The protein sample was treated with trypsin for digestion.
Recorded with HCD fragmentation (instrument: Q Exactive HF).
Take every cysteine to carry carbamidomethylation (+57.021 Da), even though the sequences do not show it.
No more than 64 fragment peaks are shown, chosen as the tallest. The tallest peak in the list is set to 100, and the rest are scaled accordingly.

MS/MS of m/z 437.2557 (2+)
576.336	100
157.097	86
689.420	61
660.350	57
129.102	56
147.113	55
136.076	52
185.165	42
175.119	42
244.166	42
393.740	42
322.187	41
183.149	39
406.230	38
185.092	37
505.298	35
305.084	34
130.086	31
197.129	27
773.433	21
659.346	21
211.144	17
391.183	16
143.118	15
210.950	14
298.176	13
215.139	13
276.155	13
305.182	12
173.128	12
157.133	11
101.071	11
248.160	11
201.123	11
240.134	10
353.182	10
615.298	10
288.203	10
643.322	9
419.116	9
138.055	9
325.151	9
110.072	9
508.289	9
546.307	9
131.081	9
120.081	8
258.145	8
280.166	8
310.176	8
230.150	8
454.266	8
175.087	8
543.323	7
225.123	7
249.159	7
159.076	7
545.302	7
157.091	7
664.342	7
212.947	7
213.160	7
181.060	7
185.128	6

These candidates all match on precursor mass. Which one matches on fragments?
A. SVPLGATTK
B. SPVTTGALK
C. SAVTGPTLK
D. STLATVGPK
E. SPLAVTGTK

E

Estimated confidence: high, 99%
Explained peaks: 129.102 [y1-H2O+]; 130.086 [y1-NH3+]; 147.113 [y1+]; 157.097 [a2+]; 185.092 [b2+]; 230.150 [y2-H2O+]; 240.134 [int. VTG-H2O]; 248.160 [y2+]; 258.145 [int. VTG]; 280.166 [b3-H2O+]; 298.176 [b3+]; 305.182 [y3+]; 393.740 [y8++]; 406.230 [y4+]; 505.298 [y5+]; 576.336 [y6+]; 689.420 [y7+]